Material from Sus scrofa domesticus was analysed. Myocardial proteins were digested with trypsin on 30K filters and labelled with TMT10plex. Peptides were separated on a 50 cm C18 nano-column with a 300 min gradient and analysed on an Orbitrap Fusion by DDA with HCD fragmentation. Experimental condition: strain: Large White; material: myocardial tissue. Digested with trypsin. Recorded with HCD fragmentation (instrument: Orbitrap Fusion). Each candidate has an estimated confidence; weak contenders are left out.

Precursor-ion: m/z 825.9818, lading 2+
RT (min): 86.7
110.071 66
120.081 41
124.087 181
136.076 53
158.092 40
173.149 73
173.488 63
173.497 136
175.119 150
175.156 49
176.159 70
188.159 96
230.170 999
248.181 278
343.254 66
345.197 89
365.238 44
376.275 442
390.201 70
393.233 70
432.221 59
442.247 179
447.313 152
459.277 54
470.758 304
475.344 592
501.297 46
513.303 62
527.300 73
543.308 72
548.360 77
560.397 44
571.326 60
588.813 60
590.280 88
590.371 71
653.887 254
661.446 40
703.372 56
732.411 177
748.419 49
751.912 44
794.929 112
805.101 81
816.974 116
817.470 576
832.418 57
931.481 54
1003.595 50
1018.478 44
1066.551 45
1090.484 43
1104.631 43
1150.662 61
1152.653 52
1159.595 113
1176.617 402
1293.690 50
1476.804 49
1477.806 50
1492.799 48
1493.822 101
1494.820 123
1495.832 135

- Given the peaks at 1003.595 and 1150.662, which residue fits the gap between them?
  The gap is 147.067, which matches phenylalanine (F), residue mass 147.068.

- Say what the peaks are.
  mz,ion
120.081,Imm-F
230.170,cleaved tag
345.197,b1
376.275,y1
475.344,y2
501.297,b2
588.813,b8²⁺
590.371,y3
653.887,y9²⁺
816.974,p-H2O²⁺
817.470,p-NH3²⁺
931.481,b6-NH3
1003.595,y7
1150.662,y8
1159.595,b8-NH3
1176.617,b8

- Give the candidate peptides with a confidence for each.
  [TMT6plex]-DRFSVNLDVK[TMT6plex], probability 0.99

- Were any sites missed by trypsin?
  Total missed: 1 (after R2).

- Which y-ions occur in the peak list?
  y1, y2, y3, y7, y8 and y9.

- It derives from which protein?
  Alpha-crystallin B chain (CRYAB, Q7M2W6), residues 73 to 82; number of other genes with the same peptide: 1.